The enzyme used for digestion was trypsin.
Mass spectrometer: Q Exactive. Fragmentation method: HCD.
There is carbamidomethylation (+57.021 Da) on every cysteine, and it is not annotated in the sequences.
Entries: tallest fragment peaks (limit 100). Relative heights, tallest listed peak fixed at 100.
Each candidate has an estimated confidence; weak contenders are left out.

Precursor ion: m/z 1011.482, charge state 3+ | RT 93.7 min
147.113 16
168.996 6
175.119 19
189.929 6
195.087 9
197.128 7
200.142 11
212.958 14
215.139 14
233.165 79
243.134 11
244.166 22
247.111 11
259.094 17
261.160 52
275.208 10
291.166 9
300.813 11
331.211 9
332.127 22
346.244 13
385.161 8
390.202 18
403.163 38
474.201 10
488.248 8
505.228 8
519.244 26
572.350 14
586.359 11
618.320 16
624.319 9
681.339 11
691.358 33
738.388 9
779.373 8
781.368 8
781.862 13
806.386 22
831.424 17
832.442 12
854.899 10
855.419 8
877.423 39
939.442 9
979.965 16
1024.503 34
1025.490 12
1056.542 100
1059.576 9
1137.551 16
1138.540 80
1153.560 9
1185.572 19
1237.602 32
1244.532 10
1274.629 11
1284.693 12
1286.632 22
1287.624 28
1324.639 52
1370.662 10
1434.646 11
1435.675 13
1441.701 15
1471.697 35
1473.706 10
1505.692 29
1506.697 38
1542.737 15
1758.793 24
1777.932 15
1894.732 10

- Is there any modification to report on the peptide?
  No, none to report.

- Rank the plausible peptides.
  FLEEVKNNYHSEAFSVNFADSEEAKK (confident, 99%)

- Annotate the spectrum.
  * 147.113 = y1+
* 215.139 = internal LE-CO
* 233.165 = a2+
* 243.134 = internal LE
* 259.094 = internal EE
* 261.160 = b2+
* 275.208 = y2+
* 346.244 = y3+
* 390.202 = b3+
* 519.244 = b4+
* 618.320 = b5+
* 681.339 = b11++
* 691.358 = y6+
* 781.368 = b13++
* 806.386 = y7+
* 854.899 = b14++
* 877.423 = y8+
* 939.442 = b16-NH3++
* 1024.503 = y9+
* 1137.551 = b9+
* 1138.540 = y10+
* 1237.602 = y11+
* 1274.629 = b10+
* 1324.639 = y12+
* 1434.646 = b25-H2O++
* 1471.697 = y13+
* 1542.737 = y14+
* 1758.793 = y16+
Probable second peptide in the scan: CIGAIAM(ox)TEPGAGSDLQGVR/2 at m/z 1009.99, with y1+ 175.119, y3+ 331.211, y5+ 572.350, y11+ 1056.542, y13+ 1286.632